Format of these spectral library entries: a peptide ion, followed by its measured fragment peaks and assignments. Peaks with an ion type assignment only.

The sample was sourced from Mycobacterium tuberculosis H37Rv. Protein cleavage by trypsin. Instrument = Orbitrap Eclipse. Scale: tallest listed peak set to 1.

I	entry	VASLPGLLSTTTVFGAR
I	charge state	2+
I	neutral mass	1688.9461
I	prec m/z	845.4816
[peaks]
120.081 0.11 "imm(F)" | 143.118 0.08 "a2"
155.081 0.09 "PG internal" | 171.113 0.14 "b2"
175.119 0.06 "y1" | 240.134 0.38 "b3-H2O"
258.145 0.34 "b3" | 268.166 0.23 "LPG internal"
353.218 0.13 "b4-H2O" | 355.200 0.04 "SLPG internal"
381.251 0.11 "LPGL internal" | 468.281 0.05 "b5"
650.364 0.06 "y6" | 660.371 0.29 "y13 2+"
660.872 0.31 "y13 2+ M+1" | 716.919 0.04 "y14 2+"
751.411 0.09 "y7" | 852.460 0.15 "y8"
939.492 0.47 "y9" | 1052.576 0.37 "y10"
1165.658 0.06 "y11" | 1222.684 0.14 "y12"
1319.734 1.00 "y13"
END
Estimated probability: 0.99

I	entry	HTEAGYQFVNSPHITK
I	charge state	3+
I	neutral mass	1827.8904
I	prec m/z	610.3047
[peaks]
110.071 0.46 "imm(H)" | 116.071 0.29 "y2-NH3 2+"
120.081 1.00 "imm(F)" | 129.102 0.28 "y1-H2O"
136.076 0.83 "imm(Y)" | 239.115 0.21 "b2"
248.162 0.23 "y2" | 496.217 0.79 "b5"
595.353 0.53 "y5" | 641.270 0.22 "b6-H2O"
659.283 0.67 "b6" | 787.339 0.97 "b7"
796.433 0.97 "y7" | 895.503 0.42 "y8"
934.407 0.41 "b8" | 1042.567 0.36 "y9"
END
Estimated probability: 0.99

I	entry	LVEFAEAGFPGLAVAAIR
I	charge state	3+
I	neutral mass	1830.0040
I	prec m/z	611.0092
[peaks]
120.081 0.53 "imm(F)" | 127.086 0.06 "PG-CO internal"
155.081 0.24 "PG internal" | 175.119 0.15 "y1"
185.165 0.31 "a2" | 213.160 0.14 "b2"
229.118 0.07 "VE internal" | 242.151 0.05 "GLA internal"
268.165 0.16 "PGL internal" | 339.205 0.13 "PGLA internal"
342.206 0.09 "b3" | 348.155 0.08 "EFA internal"
359.243 0.10 "y3" | 430.278 0.54 "y4"
434.275 0.50 "y9 2+" | 438.269 0.09 "PGLAV internal"
507.805 0.06 "y10 2+" | 529.347 0.55 "y5"
600.385 0.81 "y6" | 713.471 0.22 "y7"
760.383 0.07 "b7" | 770.491 0.60 "y8"
789.413 0.06 "a8" | 817.413 0.16 "b8"
867.544 1.00 "y9" | 964.481 0.16 "b9"
1071.636 0.10 "y11"
END
Estimated probability: 0.99

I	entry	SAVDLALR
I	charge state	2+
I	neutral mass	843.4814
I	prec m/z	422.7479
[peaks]
131.081 0.53 "a2" | 158.092 0.06 "y1-NH3"
159.076 0.23 "b2" | 175.119 0.39 "y1"
271.177 0.11 "y2-NH3" | 288.203 0.06 "y2"
300.156 0.07 "DLA internal" | 342.214 0.07 "y3-NH3"
359.244 0.22 "y3" | 472.323 0.42 "y4"
587.353 1.00 "y5" | 686.421 0.62 "y6"
END
Estimated probability: 0.99